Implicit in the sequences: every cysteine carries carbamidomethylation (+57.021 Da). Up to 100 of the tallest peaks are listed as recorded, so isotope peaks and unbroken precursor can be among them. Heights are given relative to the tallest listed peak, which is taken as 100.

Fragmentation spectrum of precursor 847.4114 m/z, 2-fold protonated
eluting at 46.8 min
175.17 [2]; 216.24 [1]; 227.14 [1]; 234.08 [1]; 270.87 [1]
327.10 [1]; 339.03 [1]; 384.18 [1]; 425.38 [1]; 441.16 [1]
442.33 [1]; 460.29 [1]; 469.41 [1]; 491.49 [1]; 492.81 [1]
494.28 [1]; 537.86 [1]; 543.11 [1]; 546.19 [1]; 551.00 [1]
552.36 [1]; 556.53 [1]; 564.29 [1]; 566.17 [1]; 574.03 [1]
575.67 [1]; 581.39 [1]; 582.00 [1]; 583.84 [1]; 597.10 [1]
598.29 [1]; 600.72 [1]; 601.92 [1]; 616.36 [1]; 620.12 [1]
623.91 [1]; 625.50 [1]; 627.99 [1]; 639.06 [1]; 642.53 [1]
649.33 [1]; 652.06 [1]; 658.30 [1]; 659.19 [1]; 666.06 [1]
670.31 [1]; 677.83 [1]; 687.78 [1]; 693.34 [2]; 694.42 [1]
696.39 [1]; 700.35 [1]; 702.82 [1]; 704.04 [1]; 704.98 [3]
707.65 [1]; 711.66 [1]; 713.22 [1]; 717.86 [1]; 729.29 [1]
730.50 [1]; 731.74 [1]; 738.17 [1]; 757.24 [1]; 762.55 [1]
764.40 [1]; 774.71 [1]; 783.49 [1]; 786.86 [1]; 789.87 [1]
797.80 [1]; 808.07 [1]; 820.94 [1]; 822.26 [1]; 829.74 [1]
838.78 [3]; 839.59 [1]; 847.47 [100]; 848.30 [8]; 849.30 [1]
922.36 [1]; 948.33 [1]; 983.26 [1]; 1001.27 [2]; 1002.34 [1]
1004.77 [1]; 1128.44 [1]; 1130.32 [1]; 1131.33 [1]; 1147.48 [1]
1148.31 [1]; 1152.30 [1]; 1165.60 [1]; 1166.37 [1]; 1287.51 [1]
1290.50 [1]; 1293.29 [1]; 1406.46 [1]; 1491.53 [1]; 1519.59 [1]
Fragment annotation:
175.17: y1
564.29: y4
693.34: y5
922.36: y7
1165.60: y9
704.98: y11^2
1001.27: b9
1130.32: b10
1406.46: b12
1519.59: b13
384.18: y3-17
546.19: y4-18
1147.48: y9-18
983.26: b9-18
838.78: precursor-18^2
694.42: y5 13C
1002.34: b9 13C
1131.33: b10 13C
Top candidate: GIDRSNENDEYLIR, probability 99%
Formula: C70H112N22O27; Intensity explained: 13%; From protein: Copper amine oxidase domain protein (HMPREF0389_01545, D6GTV6); Location: 238-251; Order not shown by the fragments: G1-D3, R4-S5, N6-E7, N8-D9, Y11-L12

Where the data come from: Species of origin: Filifactor alocis. Experimental condition: material: cells; medium: fastidious anaerobe agar; time: 3 days; extract: tryptic digest (PreOmics iST). Digestion protease: trypsin. Mass spectrometer: Orbitrap Fusion. Fragmentation method: HCD. Fragment m/z values are accurate only to about 0.5.